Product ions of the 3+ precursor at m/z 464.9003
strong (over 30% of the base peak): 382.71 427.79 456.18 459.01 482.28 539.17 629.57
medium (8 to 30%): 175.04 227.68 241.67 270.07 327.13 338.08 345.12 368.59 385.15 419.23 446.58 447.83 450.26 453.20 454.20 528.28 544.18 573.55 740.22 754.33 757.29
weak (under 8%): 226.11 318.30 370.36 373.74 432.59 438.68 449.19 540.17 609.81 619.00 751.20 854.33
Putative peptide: (tmt)-DHGPQYQYR (confidence 99%)
Precursor error: +0.4 ppm | Backbone bonds with an ion: 7 of 8 | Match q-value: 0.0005 | From protein: Signal-induced proliferation-associated 1-like protein 3 (Sipa1l3, G3X9J0) | Protein positions: 534-542 | Species: Mus musculus | Measured neutral mass: 1391.679 Da | Residues the ladder does not order: Y6-Q7
Explained peaks: 175.04 y1; 338.08 y2; 757.29 y5; 854.33 y6; 427.79 y6++; 456.18 y7++; 345.12 b1; 482.28 b2; 241.67 b2++; 539.17 b3; 270.07 b3++; 382.71 b5++; 528.28 b7++; 609.81 b8++; 449.19 y3-NH3; 373.74 b5-H2O++; 459.01 precursor-H2O+++; 540.17 b3 isotope

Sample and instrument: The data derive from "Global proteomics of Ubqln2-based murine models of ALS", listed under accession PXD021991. The study's record names Homo sapiens and Mus musculus. Conditions of this sample: material: hippocampus; tmt channels: Ubqln2 knockout and wild type littermates mixed; method: TMT10-plex SPS-MS3, Orbitrap Fusion; fraction: 7. Cleaved with trypsin. The spectra were recorded with CID fragmentation. Fragment masses are of low resolution, good to about 0.5 m/z.